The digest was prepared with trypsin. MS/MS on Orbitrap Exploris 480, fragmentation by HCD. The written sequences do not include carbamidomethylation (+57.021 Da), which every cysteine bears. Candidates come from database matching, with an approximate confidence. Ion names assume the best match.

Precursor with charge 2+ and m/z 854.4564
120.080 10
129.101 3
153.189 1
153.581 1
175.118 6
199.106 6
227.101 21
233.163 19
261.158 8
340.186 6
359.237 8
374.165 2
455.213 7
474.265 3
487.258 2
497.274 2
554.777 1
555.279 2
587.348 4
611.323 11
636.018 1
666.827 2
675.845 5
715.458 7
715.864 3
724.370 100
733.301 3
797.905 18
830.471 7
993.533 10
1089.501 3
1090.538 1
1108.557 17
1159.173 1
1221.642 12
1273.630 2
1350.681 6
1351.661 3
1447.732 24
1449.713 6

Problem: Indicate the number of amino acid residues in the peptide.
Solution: Its length is 14 residues.

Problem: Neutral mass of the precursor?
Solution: M = (m/z − 1.00728) × 2 = 1706.898 Da.

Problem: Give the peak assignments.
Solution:
  175.118 y1 +R
  359.237 y3 +AL
  474.265 y4 +D
  587.348 y5 +I
  830.471 y7 +DK
  993.533 y8 +Y
  497.274 y8²⁺
  1108.557 y9 +D
  554.777 y9²⁺
  1221.642 y10 +I
  611.323 y10²⁺
  1350.681 y11 +E
  675.845 y11²⁺
  1447.732 y12 +P
  724.370 y12²⁺
  797.905 y13²⁺ +F
  261.158 b2 +IF
  487.258 b4 +PE
  1090.538 y9-H2O
  715.864 y12-NH3²⁺
  666.827 b11-NH3²⁺
  233.163 a2
  199.106 internal-PE-CO
  227.101 internal-PE
  340.186 internal-PEI
  455.213 internal-PEID
  733.301 internal-PEIDYD
  120.080 F immonium
  555.279 y9²⁺ 13C

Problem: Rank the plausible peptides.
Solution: IFPEIDYDKIDALR
Chance of being right: 0.90
Other candidates: none found

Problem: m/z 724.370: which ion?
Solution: The ion y12²⁺ accounts for m/z 724.370: the last 12 residues (PEIDYDKIDALR), charge 2+.

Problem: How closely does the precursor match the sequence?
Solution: The error is +6.0 ppm, given a calculated m/z of 854.4512.

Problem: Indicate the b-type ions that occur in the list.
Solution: b2 and b4.

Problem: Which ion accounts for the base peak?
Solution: The peak at m/z 724.370 comes from y12²⁺, that is, the last 12 residues (PEIDYDKIDALR), charge 2+.